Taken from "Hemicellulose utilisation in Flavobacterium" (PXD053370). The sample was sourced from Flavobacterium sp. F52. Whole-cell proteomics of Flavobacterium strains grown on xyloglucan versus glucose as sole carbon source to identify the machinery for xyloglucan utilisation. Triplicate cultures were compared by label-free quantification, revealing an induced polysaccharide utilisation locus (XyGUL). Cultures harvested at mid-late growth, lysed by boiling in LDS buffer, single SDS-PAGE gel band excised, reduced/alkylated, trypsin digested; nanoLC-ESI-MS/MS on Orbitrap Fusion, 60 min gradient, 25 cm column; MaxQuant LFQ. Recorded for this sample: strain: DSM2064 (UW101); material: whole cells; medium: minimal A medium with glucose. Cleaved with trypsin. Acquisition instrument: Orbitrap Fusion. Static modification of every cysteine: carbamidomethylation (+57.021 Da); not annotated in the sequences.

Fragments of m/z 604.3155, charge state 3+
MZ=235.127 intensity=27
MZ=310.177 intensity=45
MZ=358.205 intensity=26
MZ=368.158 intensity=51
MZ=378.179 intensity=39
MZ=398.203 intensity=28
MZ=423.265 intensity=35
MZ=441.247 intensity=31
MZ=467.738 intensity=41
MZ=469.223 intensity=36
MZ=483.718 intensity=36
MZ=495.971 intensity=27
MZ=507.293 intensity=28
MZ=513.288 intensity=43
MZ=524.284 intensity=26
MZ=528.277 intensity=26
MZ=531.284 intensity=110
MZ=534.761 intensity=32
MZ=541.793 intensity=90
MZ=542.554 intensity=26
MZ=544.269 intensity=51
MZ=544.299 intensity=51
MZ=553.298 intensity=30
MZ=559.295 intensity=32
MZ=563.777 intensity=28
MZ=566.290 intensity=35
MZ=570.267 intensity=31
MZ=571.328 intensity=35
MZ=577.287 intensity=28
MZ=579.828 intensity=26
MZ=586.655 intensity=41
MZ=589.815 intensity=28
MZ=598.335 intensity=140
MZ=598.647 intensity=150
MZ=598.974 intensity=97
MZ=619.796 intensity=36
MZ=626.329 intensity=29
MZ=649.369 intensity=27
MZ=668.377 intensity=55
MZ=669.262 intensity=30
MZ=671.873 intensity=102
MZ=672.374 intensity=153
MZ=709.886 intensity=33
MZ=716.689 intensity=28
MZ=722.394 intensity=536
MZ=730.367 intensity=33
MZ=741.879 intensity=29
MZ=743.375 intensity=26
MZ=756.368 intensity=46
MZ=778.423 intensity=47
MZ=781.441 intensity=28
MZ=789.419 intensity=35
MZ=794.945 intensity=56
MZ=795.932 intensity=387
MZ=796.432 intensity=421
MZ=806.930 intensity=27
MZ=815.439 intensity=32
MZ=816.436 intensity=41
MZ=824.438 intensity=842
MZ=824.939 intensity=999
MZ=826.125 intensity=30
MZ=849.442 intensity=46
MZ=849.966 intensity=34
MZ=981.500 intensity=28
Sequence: YGFTFLGTKEPFIYK (near certain)
Mods: none; Calculated mass: 1809.9342 Da; Order not fixed by the main ion series: T8-K9, E10-F12, Y14-K15
Peak identities:
310.177  y2
423.265  y3
796.432  y6
513.288  y8^2
541.793  y9^2
598.335  y10^2
671.873  y11^2
722.394  y12^2
795.932  y13^2
824.438  y14^2
368.158  b3
553.298  y4-17
778.423  y6-18
815.439  y14-18^2
563.777  b10-18^2
598.647  prec-17^3
672.374  y11^2 M+1
824.939  y14^2 M+1